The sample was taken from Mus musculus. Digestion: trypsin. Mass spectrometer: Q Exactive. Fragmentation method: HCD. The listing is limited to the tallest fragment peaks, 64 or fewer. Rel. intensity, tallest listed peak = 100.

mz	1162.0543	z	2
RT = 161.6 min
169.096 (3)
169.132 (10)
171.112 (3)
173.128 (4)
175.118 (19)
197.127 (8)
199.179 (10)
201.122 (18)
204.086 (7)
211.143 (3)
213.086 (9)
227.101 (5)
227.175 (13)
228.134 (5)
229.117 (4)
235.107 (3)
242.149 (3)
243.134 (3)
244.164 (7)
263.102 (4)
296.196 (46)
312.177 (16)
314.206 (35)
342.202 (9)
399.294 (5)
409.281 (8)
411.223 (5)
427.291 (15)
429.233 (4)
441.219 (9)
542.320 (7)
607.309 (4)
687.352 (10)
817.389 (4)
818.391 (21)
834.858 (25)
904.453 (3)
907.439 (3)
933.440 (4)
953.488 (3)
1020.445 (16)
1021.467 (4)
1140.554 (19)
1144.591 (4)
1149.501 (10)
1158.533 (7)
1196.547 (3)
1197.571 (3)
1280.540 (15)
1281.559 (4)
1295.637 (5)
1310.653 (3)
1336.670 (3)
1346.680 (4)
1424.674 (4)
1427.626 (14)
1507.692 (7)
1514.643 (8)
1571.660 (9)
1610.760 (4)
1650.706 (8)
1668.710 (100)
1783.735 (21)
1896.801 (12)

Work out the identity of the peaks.
1668.710,y14
296.196,b3-H2O
314.206,b3
834.858,y14^2+
818.391,y6
1783.735,y15
175.118,y1
201.122,b2
312.177,y2
1020.445,y8
1280.540,y10
427.291,b4
1427.626,y11
227.175,internal-LL
1896.801,y16
1149.501,y9
199.179,internal-LL-CO
687.352,y5
342.202,internal-LLD
441.219,y3
213.086,internal-DP
1571.660,y13
1650.706,y14-H2O
1514.643,y12
409.281,b4-H2O
399.294,a4
173.128,a2
229.117,internal-LD
235.107,internal-SF

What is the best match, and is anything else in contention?
1. ISLLLDPGSFMESDMFVEHR [secure]